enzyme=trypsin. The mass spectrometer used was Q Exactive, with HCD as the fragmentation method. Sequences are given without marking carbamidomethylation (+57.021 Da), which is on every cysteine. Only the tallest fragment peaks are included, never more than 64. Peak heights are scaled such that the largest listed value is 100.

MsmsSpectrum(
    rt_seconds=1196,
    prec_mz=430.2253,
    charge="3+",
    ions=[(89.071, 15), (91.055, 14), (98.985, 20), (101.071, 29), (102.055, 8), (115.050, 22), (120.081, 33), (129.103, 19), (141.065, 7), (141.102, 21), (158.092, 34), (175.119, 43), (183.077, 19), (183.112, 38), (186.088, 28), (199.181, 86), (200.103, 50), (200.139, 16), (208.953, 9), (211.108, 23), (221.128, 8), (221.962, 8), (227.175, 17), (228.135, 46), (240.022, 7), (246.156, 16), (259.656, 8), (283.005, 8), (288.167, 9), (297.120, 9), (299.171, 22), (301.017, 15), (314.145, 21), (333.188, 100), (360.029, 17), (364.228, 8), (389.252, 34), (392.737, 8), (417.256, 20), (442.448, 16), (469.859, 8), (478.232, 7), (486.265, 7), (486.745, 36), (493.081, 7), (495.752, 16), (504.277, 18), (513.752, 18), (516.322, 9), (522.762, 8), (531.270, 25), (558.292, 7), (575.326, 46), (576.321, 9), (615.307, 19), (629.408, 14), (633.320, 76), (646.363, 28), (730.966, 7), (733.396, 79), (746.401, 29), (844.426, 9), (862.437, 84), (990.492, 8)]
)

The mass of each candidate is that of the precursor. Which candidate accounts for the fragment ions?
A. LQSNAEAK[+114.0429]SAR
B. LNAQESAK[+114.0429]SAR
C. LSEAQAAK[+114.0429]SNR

Answer: B
Per candidate, the matched b and y ions number 6 for A, 13 for B and 1 for C.

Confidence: very strong, 99%
Labelled peaks: Q immonium = 101.071, E immonium = 102.055, y1-NH3 = 158.092, y1 = 175.119, internal NA = 186.088, internal AQ = 200.103, a2 = 200.139, b2-NH3 = 211.108, b2 = 228.135, y2 = 246.156, y4 2+ = 288.167, b3 = 299.171, internal NAQ = 314.145, y3 = 333.188, y8-H2O 2+ = 486.745, y8 2+ = 495.752, b9-NH3 2+ = 513.752, y9-NH3 2+ = 522.762, y9 2+ = 531.270, y4 = 575.326, y5 = 646.363, y6 = 733.396, y7-H2O = 844.426, y7 = 862.437, y8 = 990.492